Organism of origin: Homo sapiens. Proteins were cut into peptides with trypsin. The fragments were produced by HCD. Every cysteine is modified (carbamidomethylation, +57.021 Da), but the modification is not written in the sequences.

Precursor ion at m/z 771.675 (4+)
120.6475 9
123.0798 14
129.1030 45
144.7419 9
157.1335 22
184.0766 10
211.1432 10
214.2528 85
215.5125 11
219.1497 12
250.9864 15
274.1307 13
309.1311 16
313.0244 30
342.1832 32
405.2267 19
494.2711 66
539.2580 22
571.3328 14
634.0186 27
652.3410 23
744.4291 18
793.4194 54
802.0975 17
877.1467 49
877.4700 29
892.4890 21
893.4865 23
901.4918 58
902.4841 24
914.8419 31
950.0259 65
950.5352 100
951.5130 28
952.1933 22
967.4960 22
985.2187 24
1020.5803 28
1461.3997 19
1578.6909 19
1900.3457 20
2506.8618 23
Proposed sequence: MPILGLGTWKSPPGQVTEAVKVAIDVGYR with an M+1 precursor, 90%
PTMs: none
Calculated mass: 3081.6685 Da
Share of listed intensity explained: 42%
From protein: Aldo-keto reductase family 1 member B1 (AKR1B1, P15121)
Protein's organism: Homo sapiens
Order not fixed by the main ion series: M1-P2, L4-S11, P13-V20, A23-D25, V26-R29
Fragment ions: 342.1832 = b3 | 494.2711 = y4 | 793.4194 = y7 | 892.4890 = y8 | 893.4865 = y8+i | 901.4918 = y17(2+) | 950.0259 = y18(2+) | 950.5352 = y18(2+)+i | 951.5130 = b9-H2O | 952.1933 = y27(3+) | 1020.5803 = y9